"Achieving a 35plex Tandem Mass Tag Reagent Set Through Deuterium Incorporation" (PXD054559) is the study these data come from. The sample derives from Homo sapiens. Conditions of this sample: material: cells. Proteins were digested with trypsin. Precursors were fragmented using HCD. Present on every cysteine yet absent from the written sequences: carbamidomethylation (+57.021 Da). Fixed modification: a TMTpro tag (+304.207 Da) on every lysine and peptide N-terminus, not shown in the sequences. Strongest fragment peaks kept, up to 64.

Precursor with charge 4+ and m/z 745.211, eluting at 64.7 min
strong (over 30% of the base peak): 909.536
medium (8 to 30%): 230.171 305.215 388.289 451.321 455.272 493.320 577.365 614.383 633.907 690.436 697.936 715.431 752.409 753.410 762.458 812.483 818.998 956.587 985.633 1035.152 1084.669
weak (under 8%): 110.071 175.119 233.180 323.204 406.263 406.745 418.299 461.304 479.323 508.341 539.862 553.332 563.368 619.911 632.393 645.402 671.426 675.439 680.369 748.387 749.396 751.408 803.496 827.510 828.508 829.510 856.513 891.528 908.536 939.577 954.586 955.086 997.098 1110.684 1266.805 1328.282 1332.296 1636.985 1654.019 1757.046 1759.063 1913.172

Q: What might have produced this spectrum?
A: TFKPAIQELKPPTYK
Probability: 99%

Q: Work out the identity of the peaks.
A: 909.536 (y(5)), 812.483 (y(4)), 305.215 (cleaved tag), 455.272 (y(5)^2+), 762.458 (b(8)^2+), 690.436 (b(10)^3+), 451.321 (y(1)), 493.320 (b(3)^2+), 614.383 (y(2)), 633.907 (b(6)^2+), 715.431 (y(3)), 577.365 (b(5)^2+), 985.633 (b(3)), 1035.152 (b(10)^2+), 818.998 (b(9)^2+), 697.936 (b(7)^2+), 406.263 (b(1)), 553.332 (b(2)), 803.496 (internal QELK), 406.745 (y(4)^2+), 671.426 (y(6)^2+), 939.577 (y(11)-H2O^2+), 1266.805 (b(6)), 997.098 (y(12)^2+), 891.528 (y(5)-H2O), 856.513 (y(9)^2+), 1636.985 (b(9)), 675.439 (internal ELK)

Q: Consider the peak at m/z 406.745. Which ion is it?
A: The signal at m/z 406.745 corresponds to y(4)^2+, namely the last 4 residues (PTYK), charge 2+.